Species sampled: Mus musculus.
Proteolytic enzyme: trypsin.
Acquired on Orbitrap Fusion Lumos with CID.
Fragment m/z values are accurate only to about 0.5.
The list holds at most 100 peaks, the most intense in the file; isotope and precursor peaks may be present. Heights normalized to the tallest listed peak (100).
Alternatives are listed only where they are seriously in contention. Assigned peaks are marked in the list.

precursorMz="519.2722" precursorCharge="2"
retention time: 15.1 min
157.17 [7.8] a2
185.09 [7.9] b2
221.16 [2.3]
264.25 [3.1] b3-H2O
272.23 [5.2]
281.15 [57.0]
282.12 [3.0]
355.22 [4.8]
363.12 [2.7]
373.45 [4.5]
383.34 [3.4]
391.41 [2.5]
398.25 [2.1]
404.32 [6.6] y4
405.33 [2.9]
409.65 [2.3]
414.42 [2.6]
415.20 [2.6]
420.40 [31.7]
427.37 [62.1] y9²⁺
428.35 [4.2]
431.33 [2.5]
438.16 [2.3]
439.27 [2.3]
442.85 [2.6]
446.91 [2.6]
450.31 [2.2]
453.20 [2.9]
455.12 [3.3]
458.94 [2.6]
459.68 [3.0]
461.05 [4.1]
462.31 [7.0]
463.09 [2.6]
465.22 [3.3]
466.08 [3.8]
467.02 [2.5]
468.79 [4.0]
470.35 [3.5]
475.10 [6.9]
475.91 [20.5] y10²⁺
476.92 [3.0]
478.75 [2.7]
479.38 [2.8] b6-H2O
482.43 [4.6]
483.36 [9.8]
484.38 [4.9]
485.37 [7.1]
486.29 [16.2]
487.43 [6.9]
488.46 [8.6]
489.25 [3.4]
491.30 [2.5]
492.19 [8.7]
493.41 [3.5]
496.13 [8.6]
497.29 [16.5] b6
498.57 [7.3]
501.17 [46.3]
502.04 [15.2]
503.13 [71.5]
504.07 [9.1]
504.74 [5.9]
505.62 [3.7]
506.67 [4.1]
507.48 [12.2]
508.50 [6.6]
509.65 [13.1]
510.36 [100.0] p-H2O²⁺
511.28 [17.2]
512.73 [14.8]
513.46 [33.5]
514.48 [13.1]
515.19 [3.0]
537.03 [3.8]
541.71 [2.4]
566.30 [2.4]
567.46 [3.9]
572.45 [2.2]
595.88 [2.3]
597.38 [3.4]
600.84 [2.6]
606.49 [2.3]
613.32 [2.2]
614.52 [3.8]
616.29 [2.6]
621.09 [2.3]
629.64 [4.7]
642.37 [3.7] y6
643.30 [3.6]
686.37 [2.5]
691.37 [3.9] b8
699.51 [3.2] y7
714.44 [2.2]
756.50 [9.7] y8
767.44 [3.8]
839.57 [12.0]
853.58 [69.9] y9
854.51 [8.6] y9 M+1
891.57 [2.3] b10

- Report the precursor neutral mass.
  It comes to 1036.530 Da, via (m/z − 1.00728) × 2.

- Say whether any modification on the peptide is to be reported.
  No reportable modification.

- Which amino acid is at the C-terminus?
  Lysine (K).

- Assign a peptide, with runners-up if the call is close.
  SPPGGTHGSLK
ID confidence: 0.99
Alternative assignments: none

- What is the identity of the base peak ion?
  That peak, m/z 510.36, is p-H2O²⁺: the whole peptide after loss of water.

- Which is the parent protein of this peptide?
  Adhesion G protein-coupled receptor L1 (Adgrl1, Q80TR1), residues 1115 to 1125.

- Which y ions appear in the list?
  y4, y6, y7, y8, y9 and y10.

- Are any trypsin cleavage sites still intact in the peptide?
  None present.